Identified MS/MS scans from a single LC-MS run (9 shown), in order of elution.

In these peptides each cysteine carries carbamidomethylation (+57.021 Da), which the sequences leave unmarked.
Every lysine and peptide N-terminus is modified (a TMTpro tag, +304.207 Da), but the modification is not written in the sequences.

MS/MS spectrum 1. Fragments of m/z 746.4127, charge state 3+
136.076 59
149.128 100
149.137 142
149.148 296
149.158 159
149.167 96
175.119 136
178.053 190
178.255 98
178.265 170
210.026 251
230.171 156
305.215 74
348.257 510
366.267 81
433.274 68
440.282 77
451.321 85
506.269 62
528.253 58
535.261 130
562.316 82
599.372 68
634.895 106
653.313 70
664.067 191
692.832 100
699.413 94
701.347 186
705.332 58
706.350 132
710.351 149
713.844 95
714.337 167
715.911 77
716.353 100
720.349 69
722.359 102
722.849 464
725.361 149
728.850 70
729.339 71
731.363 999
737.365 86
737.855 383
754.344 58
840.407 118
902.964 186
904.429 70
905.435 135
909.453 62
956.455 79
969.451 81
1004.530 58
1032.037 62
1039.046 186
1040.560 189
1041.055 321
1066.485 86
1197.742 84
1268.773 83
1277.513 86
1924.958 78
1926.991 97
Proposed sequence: QEYDEAGPSIVHRK, probability 0.90
PTMs: only the fixed ones; Elemental formula: C86[13C]14H159N23[15N]4O30; Error: +2.9 ppm; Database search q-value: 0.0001; Measured neutral mass: 2236.216 Da; Residues whose order the peaks leave open: Y3-D4, G7-R13
Peaks accounted for:
m/z 136.076: imm(Y)
m/z 305.215: intact tag
m/z 433.274: b1
m/z 451.321: y1
m/z 562.316: b2
m/z 599.372: y8(2+)
m/z 634.895: y9(2+)
m/z 699.413: y10(2+)
m/z 840.407: b4
m/z 969.451: b5
m/z 1197.742: y8
m/z 1268.773: y9

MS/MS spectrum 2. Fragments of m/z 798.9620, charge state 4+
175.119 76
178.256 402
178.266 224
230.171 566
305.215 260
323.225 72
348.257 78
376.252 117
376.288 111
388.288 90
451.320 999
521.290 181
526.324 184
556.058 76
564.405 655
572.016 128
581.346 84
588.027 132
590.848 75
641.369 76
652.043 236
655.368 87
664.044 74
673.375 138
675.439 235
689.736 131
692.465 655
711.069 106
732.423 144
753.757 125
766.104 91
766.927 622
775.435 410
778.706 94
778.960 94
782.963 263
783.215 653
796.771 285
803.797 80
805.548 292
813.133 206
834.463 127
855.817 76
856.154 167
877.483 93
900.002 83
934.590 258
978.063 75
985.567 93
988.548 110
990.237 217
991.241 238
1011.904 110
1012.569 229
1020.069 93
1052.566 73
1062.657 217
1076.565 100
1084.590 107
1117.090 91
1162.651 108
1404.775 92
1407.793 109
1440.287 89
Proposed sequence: AQKDEEKM[+15.9949]EIQEIQLK, probability 0.99
PTMs: oxidation on M8; Elemental formula: C115[13C]28H242N26[15N]8O43S; Error: -0.9 ppm; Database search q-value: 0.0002; Protein match: Tropomyosin alpha-1 chain (Tpm1, P58771); Position in protein: 134-149; Taxon: Mus musculus; Measured neutral mass: 3191.819 Da; Residues whose order the peaks leave open: Q2-D4, M8-E9
Peaks accounted for:
m/z 305.215: intact tag
m/z 348.257: a1
m/z 376.252: b1
m/z 451.320: y1
m/z 526.324: b4(2+)
m/z 564.405: y2
m/z 581.346: b7(3+)
m/z 590.848: b5(2+)
m/z 655.368: b6(2+)
m/z 673.375: b9(3+)
m/z 675.439: y3-NH3
m/z 692.465: y3
m/z 711.069: b10(3+)
m/z 753.757: b11(3+)
m/z 782.963: precursor-CH4SO(4+)
m/z 783.215: precursor-CH4SO(4+) 13C
m/z 796.771: b12(3+)
m/z 805.548: y4
m/z 834.463: b13(3+)
m/z 934.590: y5
m/z 1062.657: y6

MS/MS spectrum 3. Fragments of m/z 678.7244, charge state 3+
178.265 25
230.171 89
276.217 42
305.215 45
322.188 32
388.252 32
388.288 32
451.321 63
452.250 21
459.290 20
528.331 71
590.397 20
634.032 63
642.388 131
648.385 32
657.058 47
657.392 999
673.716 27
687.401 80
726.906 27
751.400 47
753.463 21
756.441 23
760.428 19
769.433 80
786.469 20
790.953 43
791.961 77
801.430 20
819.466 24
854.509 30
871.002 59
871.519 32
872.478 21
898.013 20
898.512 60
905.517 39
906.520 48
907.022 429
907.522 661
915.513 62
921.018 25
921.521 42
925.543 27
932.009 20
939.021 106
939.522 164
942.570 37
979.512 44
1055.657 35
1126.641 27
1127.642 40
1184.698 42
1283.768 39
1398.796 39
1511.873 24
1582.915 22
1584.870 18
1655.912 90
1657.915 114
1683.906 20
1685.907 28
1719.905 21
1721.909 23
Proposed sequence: M[+15.9949]ALDVEIATYRK, probability 0.99
PTMs: oxidation on M1; Elemental formula: C78[13C]14H154N18[15N]4O26S; Error: +1.8 ppm; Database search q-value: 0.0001; Protein match: Desmin (Des, P31001); Position in protein: 395-406; Taxon: Mus musculus; Measured neutral mass: 2033.151 Da; Residues whose order the peaks leave open: A8-R11
Peaks accounted for:
m/z 305.215: intact tag
m/z 451.321: y1
m/z 452.250: b1
m/z 459.290: b2-CH4SO
m/z 528.331: y6(2+)
m/z 590.397: y2-NH3
m/z 642.388: y8(2+)
m/z 657.392: precursor-CH4SO(3+)
m/z 687.401: b4-CH4SO
m/z 751.400: b4
m/z 753.463: y3-NH3
m/z 756.441: y10(2+)
m/z 786.469: b5-CH4SO
m/z 791.961: y11(2+)
m/z 854.509: y4-NH3
m/z 915.513: b6-CH4SO
m/z 925.543: y5-NH3
m/z 942.570: y5
m/z 979.512: b6
m/z 1055.657: y6
m/z 1184.698: y7
m/z 1283.768: y8
m/z 1398.796: y9
m/z 1511.873: y10
m/z 1582.915: y11

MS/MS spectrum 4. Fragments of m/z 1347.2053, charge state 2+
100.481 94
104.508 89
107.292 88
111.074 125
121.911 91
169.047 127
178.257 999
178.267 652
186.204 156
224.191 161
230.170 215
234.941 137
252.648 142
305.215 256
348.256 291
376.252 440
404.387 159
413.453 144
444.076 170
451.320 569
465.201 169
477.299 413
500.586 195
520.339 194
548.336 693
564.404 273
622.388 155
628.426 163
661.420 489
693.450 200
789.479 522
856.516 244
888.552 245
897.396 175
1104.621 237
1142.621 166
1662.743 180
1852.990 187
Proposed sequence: ATAIQVTDISGGCGAMYEIK, probability 0.90
PTMs: only the fixed ones; Elemental formula: C104[13C]14H195N25[15N]4O37S2; Error: -3.7 ppm; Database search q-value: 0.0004; Protein match: BolA-like protein 3 (Bola3, Q8CEI1); Position in protein: 50-69; Taxon: Mus musculus; Measured neutral mass: 2692.396 Da; Residues whose order the peaks leave open: T7-D8, I9-M16
Peaks accounted for:
m/z 305.215: intact tag
m/z 348.256: a1
m/z 376.252: b1
m/z 451.320: y1
m/z 477.299: b2
m/z 520.339: a3
m/z 548.336: b3
m/z 564.404: y2
m/z 661.420: b4
m/z 693.450: y3
m/z 789.479: b5
m/z 856.516: y4
m/z 888.552: b6
m/z 1104.621: b8

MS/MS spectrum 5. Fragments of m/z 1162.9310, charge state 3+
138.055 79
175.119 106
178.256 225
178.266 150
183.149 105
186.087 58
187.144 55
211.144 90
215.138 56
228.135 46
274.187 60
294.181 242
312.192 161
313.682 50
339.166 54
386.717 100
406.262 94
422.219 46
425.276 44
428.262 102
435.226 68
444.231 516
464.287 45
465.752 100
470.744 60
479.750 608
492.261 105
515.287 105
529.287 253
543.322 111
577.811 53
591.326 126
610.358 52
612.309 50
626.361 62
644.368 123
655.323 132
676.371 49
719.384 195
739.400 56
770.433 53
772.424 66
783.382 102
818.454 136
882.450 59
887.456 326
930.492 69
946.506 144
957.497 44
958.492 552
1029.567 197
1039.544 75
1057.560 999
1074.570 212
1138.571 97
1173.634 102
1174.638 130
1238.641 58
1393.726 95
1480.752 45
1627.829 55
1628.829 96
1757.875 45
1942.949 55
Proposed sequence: THTQDAVPLTLGQEFSGYVQQVQYAM[+15.9949]VR, probability 0.99
PTMs: oxidation on M26; Elemental formula: C148[13C]7H241N39[15N]2O48S; Error: +3.9 ppm; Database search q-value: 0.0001; Protein match: Fumarate hydratase, mitochondrial (Fh, P97807); Position in protein: 231-258; Taxon: Mus musculus; Measured neutral mass: 3485.771 Da; Residues whose order the peaks leave open: L9-V19, A25-M26
Peaks accounted for:
m/z 175.119: y1
m/z 183.149: PL-CO internal
m/z 186.087: GQ internal
m/z 187.144: LT-CO internal
m/z 211.144: PL internal
m/z 215.138: LT internal
m/z 228.135: VQ internal
m/z 274.187: y2
m/z 294.181: PLT-H2O internal
m/z 312.192: PLT internal
m/z 313.682: b3-H2O(2+)
m/z 386.717: b4(2+)
m/z 406.262: b1
m/z 425.276: PLTL internal
m/z 428.262: y4-CH4SO
m/z 435.226: b5-H2O(2+)
m/z 444.231: b5(2+)
m/z 470.744: b6-H2O(2+)
m/z 479.750: b6(2+)
m/z 492.261: y4
m/z 529.287: b7(2+)
m/z 543.322: b2
m/z 577.811: b8(2+)
m/z 591.326: y5-CH4SO
m/z 610.358: PLTLGQ internal
m/z 626.361: b3-H2O
m/z 644.368: b3
m/z 655.323: y5
m/z 719.384: y6-CH4SO
m/z 772.424: b4
m/z 783.382: y6
m/z 818.454: y7-CH4SO
m/z 882.450: y7
m/z 887.456: b5
m/z 930.492: a6
m/z 946.506: y8-CH4SO
m/z 958.492: b6
m/z 1029.567: a7
m/z 1039.544: b7-H2O
m/z 1057.560: b7
m/z 1074.570: y9-CH4SO
m/z 1138.571: y9
m/z 1173.634: y10-CH4SO
m/z 1174.638: y10-CH4SO 13C
m/z 1393.726: y12-CH4SO
m/z 1480.752: y13-CH4SO
m/z 1627.829: y14-CH4SO
m/z 1628.829: y14-CH4SO 13C

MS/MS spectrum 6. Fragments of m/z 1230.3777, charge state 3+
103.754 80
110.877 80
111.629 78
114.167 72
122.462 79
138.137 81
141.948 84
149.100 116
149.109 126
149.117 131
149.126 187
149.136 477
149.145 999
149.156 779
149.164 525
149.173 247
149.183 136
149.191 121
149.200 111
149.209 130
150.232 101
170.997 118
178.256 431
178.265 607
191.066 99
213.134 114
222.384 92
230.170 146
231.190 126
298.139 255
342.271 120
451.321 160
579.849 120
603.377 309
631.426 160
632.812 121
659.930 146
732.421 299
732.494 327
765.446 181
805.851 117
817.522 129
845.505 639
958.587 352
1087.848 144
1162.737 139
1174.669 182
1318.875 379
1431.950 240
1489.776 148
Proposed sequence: AQVEIITDGEEPAEMIQVLGPKPALK, probability 0.90
PTMs: only the fixed ones; Elemental formula: C147[13C]21H281N33[15N]6O49S; Error: +4.6 ppm; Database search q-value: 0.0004; Protein match: Macrophage-capping protein (Capg, P24452); Position in protein: 208-233; Taxon: Mus musculus; Measured neutral mass: 3688.111 Da; Residues whose order the peaks leave open: A1-V3, T7-D8, G9-E11, P12-V18, P21-K22, P23-L25
Peaks accounted for:
m/z 298.139: EPA internal
m/z 451.321: y1
m/z 603.377: b3
m/z 631.426: y6(2+)
m/z 659.930: y7(2+)
m/z 732.421: b4
m/z 732.494: y4
m/z 845.505: b5
m/z 958.587: b6
m/z 1174.669: b8
m/z 1318.875: y7
m/z 1431.950: y8
m/z 1489.776: b11

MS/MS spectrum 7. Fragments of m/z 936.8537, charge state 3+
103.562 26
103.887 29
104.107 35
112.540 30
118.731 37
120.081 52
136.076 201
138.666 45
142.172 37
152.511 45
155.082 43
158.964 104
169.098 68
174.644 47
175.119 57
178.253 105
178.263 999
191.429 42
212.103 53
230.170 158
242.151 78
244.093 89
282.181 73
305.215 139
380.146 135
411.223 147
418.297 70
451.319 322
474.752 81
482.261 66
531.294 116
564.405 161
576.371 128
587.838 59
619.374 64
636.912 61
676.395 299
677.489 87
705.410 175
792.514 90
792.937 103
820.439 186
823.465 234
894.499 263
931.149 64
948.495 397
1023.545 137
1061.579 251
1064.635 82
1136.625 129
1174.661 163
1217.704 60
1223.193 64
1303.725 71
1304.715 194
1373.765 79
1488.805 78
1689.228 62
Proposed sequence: GTLEDQIIQANPALEAFGNAK, probability 0.90
PTMs: only the fixed ones; Elemental formula: C112[13C]14H204N28[15N]4O39; Error: +2.8 ppm; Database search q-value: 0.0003; Measured neutral mass: 2807.539 Da; Residues whose order the peaks leave open: G1-L3, Q9-A10, N11-A20
Peaks accounted for:
m/z 120.081: imm(F)
m/z 169.098: PA internal
m/z 212.103: NP internal
m/z 242.151: QI internal
m/z 244.093: DQ internal
m/z 282.181: PAL internal
m/z 305.215: intact tag
m/z 411.223: PALE internal
m/z 451.319: y1
m/z 482.261: PALEA internal
m/z 576.371: b3
m/z 619.374: y3-NH3
m/z 676.395: y4-NH3
m/z 705.410: b4
m/z 820.439: b5
m/z 823.465: y5-NH3
m/z 894.499: y6-NH3
m/z 948.495: b6
m/z 1023.545: y7-NH3
m/z 1061.579: b7
m/z 1136.625: y8-NH3
m/z 1174.661: b8
m/z 1303.725: y10-H2O
m/z 1304.715: y10-NH3
m/z 1373.765: b10
m/z 1488.805: y12-H2O

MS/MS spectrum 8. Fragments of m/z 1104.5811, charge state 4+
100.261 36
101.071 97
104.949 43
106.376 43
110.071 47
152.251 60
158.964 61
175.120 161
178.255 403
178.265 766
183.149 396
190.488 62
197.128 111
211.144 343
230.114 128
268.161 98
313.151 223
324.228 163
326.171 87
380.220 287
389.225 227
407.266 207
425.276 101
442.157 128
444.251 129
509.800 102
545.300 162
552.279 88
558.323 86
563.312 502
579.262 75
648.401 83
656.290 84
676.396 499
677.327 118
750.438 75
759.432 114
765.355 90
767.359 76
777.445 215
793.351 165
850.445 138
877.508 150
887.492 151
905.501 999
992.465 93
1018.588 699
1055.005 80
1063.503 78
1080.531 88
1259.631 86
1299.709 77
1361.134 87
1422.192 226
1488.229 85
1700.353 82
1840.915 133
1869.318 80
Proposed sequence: NGSITQIPILTMPNDDITHPIPDLTGYITEGQIYVDR, probability 0.90
PTMs: only the fixed ones; Elemental formula: C190[13C]7H313N47[15N]2O63S; Error: +5.9 ppm; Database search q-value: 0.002; Protein match: V-type proton ATPase subunit B, brain isoform (Atp6v1b2, P62814); Position in protein: 345-381; Taxon: Mus musculus; Measured neutral mass: 4414.295 Da; Residues whose order the peaks leave open: N1-S3, P8-I28, T29-E30, G31-I33, Y34-D36
Peaks accounted for:
m/z 101.071: imm(Q)
m/z 110.071: imm(H)
m/z 175.120: y1
m/z 324.228: IPI internal
m/z 326.171: IPD internal
m/z 425.276: PILT internal
m/z 442.157: PNDD internal
m/z 545.300: b3-H2O
m/z 552.279: y4
m/z 563.312: b3
m/z 648.401: a4
m/z 656.290: PNDDIT internal
m/z 676.396: b4
m/z 759.432: b5-H2O
m/z 777.445: b5
m/z 850.445: y7
m/z 877.508: a6
m/z 887.492: b6-H2O
m/z 905.501: b6
m/z 1018.588: b7
m/z 1063.503: y9-NH3
m/z 1080.531: y9

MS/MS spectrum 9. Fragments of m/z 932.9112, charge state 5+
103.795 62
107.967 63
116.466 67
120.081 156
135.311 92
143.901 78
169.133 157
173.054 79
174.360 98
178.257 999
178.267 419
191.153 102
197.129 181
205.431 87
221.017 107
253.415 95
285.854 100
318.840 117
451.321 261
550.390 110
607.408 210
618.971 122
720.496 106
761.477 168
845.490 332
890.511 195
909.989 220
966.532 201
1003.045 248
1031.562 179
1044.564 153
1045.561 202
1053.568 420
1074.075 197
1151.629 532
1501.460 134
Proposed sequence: ELLTEFGYKGEETPVIVGSALCALEQRDPELGVK, probability 0.90
PTMs: only the fixed ones; Elemental formula: C190[13C]21H342N44[15N]6O64S; Error: -2.0 ppm; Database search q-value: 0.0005; Protein match: Elongation factor Tu, mitochondrial (Tufm, Q8BFR5); Position in protein: 201-234; Taxon: Mus musculus; Measured neutral mass: 4659.520 Da; Residues whose order the peaks leave open: E1-T4, F6-K9, G10-E12, P14-V15, I16-V17, S19-A20, C22-E30
Peaks accounted for:
m/z 120.081: imm(F)
m/z 169.133: PV-CO internal
m/z 197.129: PV internal
m/z 451.321: y1
m/z 550.390: y2
m/z 607.408: y3
m/z 720.496: y4
m/z 761.477: b4
m/z 845.490: b9(2+)
m/z 890.511: b5
m/z 909.989: y13(2+)
m/z 966.532: y14(2+)
m/z 1003.045: b12(2+)
m/z 1044.564: b13-H2O(2+)
m/z 1045.561: y16(2+)
m/z 1053.568: b13(2+)
m/z 1074.075: y17(2+)
m/z 1151.629: b15(2+)

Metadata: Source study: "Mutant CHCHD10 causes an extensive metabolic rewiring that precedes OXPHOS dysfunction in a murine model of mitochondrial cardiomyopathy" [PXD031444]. Biological source: Mus musculus. The sample: material: heart. The peptides come from proteins digested with trypsin. For these measurements the instrument was Orbitrap Fusion Lumos and fragmentation was done by HCD.